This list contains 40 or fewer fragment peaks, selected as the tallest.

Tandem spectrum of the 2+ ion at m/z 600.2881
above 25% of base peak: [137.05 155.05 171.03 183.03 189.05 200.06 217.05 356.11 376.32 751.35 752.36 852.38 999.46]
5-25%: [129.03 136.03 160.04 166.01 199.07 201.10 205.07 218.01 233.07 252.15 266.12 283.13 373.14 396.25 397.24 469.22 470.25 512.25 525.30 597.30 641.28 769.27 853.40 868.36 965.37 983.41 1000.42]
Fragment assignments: 155.05 y1+, 283.13 y2+, 396.25 y3+, 525.30 y4+, 751.35 y6+, 376.32 y6++, 852.38 y7+, 983.41 y8+, 217.05 b2+, 137.05 y1-H2O+, 266.12 y2-NH3+, 199.07 b2-H2O+, 189.05 a2+, 752.36 y6+ isotope, 853.40 y7+ isotope
Sequence: SEMTPEELQK[Label:13C(6)15N(2)]
ID confidence: 99%
Mods: a heavy SILAC label on K10
Chemical formula: C43[13C]6H82N10[15N]2O20S
Theoretical neutral mass: 1198.5631 Da
Explained intensity: 53%
Cleavages seen: 7 of 9
Measured neutral mass: 1198.562 Da
Stretches of unproven order: S1-E2, P5-E6

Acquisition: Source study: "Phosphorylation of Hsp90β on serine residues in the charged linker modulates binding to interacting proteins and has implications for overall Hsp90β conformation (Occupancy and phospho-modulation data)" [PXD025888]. Sample origin: Homo sapiens. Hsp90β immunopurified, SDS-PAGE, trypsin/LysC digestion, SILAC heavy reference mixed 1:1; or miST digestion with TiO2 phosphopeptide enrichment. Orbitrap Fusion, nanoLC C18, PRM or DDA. Acquisition was done on Orbitrap Fusion. The fragment scans are low resolution (about ±0.5 m/z).